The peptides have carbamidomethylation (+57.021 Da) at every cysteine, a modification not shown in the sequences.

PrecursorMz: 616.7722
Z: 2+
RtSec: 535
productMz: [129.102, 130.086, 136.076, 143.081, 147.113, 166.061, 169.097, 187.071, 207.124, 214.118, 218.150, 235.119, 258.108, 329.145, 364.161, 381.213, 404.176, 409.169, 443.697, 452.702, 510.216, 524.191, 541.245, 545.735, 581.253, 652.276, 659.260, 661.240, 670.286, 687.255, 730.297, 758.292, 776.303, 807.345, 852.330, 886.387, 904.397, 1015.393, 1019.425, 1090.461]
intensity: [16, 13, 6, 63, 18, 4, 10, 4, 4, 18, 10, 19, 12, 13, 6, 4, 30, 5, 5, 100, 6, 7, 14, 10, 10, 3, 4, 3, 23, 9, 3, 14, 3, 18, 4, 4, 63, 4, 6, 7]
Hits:
1) AAADPHECYAK [confident, 99%]
Mass error: +0.5 ppm; Organism: Homo sapiens; Precursor neutral mass: 1231.530 Da; Termini: one end was not made by the enzyme
What each peak is: 452.70 y7++, 143.08 b2, 904.40 y7, 404.18 y6++, 670.29 y5, 235.12 PH internal, 214.12 b3, 147.11 y1, 807.35 y6, 129.10 y1-H2O, 758.29 PHECYA internal, 541.25 y4, 329.15 b4, 130.09 y1-NH3, 258.11 AAD internal, 545.74 y9++, 218.15 y2, 581.25 y10++, 687.26 PHECY internal, 524.19 PHEC internal, 1090.46 y9, 1019.43 y8, 136.08 Imm-Y, 364.16 PHE internal, 510.22 y8++, 443.70 y7-H2O++, 187.07 AD internal, 207.12 PH-CO internal, 886.39 y7-H2O, 852.33 b8, 1015.39 b9, 381.21 y3, 652.28 y5-H2O

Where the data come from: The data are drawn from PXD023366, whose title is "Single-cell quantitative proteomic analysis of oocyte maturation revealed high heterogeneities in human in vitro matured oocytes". Material from Homo sapiens was analysed. Recorded for this sample: material: oocyte (single cell); time: metaphase II; treatment: in vivo maturation. Protease: trypsin. The instrument was Q Exactive HF, and the fragmentation method was HCD.